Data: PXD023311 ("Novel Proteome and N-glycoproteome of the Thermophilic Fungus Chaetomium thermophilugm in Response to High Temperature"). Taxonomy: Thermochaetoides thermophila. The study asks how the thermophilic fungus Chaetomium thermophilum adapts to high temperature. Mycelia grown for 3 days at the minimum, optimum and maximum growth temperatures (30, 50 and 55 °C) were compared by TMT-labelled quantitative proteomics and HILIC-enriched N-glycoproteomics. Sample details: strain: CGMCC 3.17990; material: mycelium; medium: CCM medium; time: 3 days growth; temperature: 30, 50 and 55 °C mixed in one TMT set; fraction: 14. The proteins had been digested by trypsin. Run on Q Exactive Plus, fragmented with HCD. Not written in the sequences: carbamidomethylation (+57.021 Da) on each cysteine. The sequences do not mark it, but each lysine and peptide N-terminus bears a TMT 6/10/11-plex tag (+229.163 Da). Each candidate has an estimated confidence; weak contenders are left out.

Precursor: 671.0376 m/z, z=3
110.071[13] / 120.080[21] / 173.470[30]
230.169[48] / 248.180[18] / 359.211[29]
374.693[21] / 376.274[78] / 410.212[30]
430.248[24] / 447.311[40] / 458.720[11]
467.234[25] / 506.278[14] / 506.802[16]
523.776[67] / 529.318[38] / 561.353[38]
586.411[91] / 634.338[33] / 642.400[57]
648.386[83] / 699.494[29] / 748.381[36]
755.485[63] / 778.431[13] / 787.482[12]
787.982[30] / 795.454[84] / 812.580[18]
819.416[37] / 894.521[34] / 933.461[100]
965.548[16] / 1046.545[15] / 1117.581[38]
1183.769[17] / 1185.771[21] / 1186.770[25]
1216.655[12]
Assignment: EFQNANLAVFSNAK
Match confidence: very high
Modified residues: only the fixed ones; Monoisotopic mass: 2010.0940 Da; Protein: Aspartate-semialdehyde dehydrogenase (CTHT_0014710, G0S1T1); Position in protein: 98-111; Organism: Chaetomium thermophilum; Order not fixed by the main ion series: none
Explained peaks:
ion	m/z
immonium F	120.080
cleaved tag	230.169
b1	359.211
y1	376.274
y2	447.311
b2	506.278
y3	561.353
b3	634.338
y4	648.386
b4	748.381
y5-NH3	778.431
y5	795.454
b5	819.416
y6	894.521
b6	933.461
b7	1046.545
b8	1117.581
b9	1216.655
Looks chimeric with: EAVLLPIK (2+, m/z 670.95): b2 430.248, b3 529.318, y3 586.411, b4 642.400, y4 699.494, b5 755.485, y5 812.580